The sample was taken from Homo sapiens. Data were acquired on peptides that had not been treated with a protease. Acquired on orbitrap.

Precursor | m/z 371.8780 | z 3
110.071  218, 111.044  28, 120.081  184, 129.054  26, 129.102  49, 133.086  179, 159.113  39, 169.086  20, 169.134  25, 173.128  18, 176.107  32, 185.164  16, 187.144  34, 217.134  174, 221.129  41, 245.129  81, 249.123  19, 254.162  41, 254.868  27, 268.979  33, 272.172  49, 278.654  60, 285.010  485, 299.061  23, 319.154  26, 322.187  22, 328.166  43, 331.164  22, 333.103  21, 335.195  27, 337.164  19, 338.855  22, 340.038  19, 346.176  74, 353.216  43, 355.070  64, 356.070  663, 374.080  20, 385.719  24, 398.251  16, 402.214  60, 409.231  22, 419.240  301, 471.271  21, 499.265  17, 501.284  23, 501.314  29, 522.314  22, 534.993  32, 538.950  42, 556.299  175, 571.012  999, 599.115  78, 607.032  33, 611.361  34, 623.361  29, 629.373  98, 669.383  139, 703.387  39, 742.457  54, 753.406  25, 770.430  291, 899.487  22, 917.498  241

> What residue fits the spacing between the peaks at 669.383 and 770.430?
The gap equals 101.047 and corresponds to threonine (T), which has a residue mass of 101.048.

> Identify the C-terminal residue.
Phenylalanine, F.

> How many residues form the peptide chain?
The peptide is 9 residues long.

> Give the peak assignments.
mz,ion
110.071,imm(H)
120.081,imm(F)
169.134,a2
278.654,y4(2+)
322.187,y2
328.166,PFT-18 internal
335.195,y5(2+)
338.855,y8(3+)
346.176,PFT internal
385.719,y6(2+)
402.214,y3-17
419.240,y3
499.265,y8-17(2+)
556.299,y4
669.383,y5
753.406,y6-17
770.430,y6
899.487,y7-18
917.498,y7

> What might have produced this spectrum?
#1 VPFTLHPRF (prob. 99%)